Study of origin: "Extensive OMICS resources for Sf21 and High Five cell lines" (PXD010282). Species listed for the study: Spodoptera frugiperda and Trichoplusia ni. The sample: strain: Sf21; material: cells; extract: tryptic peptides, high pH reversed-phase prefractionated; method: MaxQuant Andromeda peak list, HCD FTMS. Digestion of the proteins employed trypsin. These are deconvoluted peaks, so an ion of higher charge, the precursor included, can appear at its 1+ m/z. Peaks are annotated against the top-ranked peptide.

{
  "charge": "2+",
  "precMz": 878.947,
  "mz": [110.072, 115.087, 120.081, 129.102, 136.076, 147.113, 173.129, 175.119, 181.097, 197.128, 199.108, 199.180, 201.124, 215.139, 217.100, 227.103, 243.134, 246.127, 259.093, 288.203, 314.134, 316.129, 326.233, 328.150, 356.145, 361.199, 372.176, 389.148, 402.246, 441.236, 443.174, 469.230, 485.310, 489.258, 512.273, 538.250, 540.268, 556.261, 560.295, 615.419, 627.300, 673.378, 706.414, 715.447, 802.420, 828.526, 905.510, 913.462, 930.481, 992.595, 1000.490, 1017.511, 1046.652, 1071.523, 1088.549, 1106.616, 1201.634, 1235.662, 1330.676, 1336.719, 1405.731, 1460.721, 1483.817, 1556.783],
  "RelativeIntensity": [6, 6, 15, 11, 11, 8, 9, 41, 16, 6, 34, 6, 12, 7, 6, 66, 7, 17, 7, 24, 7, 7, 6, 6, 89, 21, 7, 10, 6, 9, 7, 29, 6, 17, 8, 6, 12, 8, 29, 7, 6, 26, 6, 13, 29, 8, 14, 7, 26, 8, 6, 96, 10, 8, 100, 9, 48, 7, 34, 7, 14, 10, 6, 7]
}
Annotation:
- 175.119: y1 +R
- 361.199: y2 +W
- 489.258: y3 +Q
- 560.295: y4 +A
- 673.378: y5 +L
- 802.420: y6 +E
- 930.481: y7 +Q
- 1017.511: y8 +S
- 1088.549: y9 +A
- 1201.634: y10 +L
- 1330.676: y11 +E
- 1556.783: y13 +PE
- 201.124: b2 +LS
- 556.261: b5 +PEE
- 913.462: y7-NH3
- 1000.490: y8-NH3
- 1071.523: y9-NH3
- 538.250: b5-H2O
- 173.129: a2
- 199.108: internal-PE-CO
- 215.139: internal-EL-CO
- 227.103: internal-PE
- 243.134: internal-EL
- 259.093: internal-EE
- 314.134: internal-SPE
- 356.145: internal-PEE
- 372.176: internal-EEL
- 443.174: internal-SPEE
- 469.230: internal-PEEL
- 540.268: internal-PEELA
- 627.300: internal-PEELAS
Putative peptide: LSPEELASQELAQWR
Estimated confidence: 0.99
PTMs: none; Formula: C77H121N21O26; Calculated mass: 1755.8792 Da; Intensity explained: 72%; Bonds covered: 12 of 14; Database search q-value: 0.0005